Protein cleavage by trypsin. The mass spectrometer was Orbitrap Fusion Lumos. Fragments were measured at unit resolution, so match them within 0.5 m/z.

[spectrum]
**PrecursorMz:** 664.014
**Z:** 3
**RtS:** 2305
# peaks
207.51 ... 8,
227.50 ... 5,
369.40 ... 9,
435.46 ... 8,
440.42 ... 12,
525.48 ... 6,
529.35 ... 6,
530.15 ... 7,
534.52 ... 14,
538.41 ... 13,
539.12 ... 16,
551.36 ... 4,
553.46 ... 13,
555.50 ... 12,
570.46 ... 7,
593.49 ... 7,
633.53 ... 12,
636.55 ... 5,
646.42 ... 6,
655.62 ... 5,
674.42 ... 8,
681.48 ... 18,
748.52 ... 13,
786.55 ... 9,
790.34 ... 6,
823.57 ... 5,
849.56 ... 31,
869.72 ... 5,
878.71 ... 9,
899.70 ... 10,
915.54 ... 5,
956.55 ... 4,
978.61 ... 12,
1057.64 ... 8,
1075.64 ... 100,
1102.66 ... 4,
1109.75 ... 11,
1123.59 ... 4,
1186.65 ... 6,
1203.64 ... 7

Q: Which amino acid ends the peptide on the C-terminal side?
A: Arginine, written R.

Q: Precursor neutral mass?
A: It comes to 1989.020 Da, via (m/z − 1.00728) × 3.

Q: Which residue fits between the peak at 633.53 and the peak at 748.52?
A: A residue mass of 115.03, that of aspartate (D), matches the observed gap of 114.99.

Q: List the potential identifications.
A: AYPGVDALQPETDVVFLR - high, 99%

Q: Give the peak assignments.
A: 435.46 y3; 534.52 y4; 633.53 y5; 748.52 y6; 849.56 y7; 978.61 y8; 1075.64 y9; 538.41 y9^2; 1203.64 y10; 878.71 y16^2; 674.42 b7; 915.54 b9; 1057.64 y9-18; 529.35 y9-18^2; 1186.65 y10-17; 593.49 y10-18^2; 869.72 y16-18^2; 1123.59 b11-18; 899.70 b17-18^2; 646.42 a7